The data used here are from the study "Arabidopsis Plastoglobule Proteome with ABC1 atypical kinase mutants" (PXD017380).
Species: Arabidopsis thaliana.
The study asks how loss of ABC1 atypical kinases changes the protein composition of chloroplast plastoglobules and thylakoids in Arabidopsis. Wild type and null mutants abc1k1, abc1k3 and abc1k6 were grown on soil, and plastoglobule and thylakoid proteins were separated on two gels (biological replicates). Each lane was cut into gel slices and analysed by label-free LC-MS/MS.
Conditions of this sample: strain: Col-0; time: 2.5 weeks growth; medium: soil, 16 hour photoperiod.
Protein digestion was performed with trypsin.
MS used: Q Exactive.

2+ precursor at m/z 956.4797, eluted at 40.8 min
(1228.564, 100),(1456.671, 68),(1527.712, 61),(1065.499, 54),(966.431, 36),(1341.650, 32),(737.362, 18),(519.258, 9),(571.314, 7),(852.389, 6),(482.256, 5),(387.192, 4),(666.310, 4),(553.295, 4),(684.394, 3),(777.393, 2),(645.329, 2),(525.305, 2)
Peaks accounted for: -
Ranking: unidentified